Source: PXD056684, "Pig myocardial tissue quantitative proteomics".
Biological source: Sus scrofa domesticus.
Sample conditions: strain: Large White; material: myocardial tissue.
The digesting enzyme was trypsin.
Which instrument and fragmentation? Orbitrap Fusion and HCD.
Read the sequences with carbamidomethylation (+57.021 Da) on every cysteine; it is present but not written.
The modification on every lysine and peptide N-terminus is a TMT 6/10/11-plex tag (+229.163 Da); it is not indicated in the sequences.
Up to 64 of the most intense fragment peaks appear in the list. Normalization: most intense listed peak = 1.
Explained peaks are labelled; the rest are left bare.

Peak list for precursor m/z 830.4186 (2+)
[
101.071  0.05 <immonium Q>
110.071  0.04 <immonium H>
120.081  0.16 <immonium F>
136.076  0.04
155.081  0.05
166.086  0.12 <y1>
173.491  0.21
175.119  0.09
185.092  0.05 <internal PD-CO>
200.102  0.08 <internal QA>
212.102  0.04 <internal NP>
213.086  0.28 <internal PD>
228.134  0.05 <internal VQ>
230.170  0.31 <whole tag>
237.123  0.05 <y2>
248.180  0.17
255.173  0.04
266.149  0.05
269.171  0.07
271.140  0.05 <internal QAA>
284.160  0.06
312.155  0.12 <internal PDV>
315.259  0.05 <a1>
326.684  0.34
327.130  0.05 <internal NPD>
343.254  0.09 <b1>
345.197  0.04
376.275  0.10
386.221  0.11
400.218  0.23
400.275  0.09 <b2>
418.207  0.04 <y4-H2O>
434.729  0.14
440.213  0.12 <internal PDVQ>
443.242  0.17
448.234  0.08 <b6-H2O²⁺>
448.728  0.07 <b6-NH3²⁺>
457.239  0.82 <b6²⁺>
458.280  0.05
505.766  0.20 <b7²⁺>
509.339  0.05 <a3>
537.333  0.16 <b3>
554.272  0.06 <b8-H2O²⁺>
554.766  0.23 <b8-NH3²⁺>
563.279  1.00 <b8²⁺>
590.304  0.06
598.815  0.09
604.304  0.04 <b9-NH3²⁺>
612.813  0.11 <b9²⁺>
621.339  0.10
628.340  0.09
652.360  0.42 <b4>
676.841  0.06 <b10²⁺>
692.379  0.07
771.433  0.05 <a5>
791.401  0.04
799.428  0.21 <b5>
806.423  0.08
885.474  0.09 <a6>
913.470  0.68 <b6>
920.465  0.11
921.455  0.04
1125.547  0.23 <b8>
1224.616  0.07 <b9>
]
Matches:
* LGHDFNPDVQAAF - 0.99
Modifications: only the fixed ones; Molecular formula: C73[13C]4H111N18[15N]O22; Calculated monoisotopic mass: 1658.8256 Da; Share of listed intensity explained: 71%; Bond coverage: 12 of 12; Precursor neutral mass: 1658.823 Da; Cleavage: one end was not made by the enzyme